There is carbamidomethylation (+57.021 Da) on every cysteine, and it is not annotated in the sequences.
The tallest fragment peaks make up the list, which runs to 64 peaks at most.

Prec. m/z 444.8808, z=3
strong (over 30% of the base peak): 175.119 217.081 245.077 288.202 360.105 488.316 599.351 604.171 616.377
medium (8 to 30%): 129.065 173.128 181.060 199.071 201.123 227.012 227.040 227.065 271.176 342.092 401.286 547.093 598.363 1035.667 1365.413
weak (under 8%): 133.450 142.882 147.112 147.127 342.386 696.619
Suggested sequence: DEDEDIQSILR
Match probability: 99%
Runners-up: none
Modifications: none
Monoisotopic mass: 1331.6205 Da
Error: +0.1 ppm
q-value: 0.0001
Source protein: Ladinin-1 (LAD1, O00515)
Taxon: Homo sapiens
Order not fixed by the main ion series: D1-E2, E4-D5
Assignments:
488.316  y4
245.077  b2
217.081  a2
360.105  b3
599.351  y5-NH3
175.119  y1
616.377  y5
604.171  b5
288.202  y2
201.123  internal SI
401.286  y3
598.363  y5-H2O
271.176  y2-NH3
342.092  b3-H2O
227.065  b2-H2O
173.128  internal SI-CO

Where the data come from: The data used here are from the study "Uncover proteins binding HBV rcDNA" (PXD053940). Sample origin: Homo sapiens. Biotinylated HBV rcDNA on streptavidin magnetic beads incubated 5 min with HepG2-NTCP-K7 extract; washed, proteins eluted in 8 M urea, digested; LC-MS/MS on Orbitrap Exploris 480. Digestion protease: trypsin. MS instrument: Orbitrap Exploris 480 | fragmentation: HCD.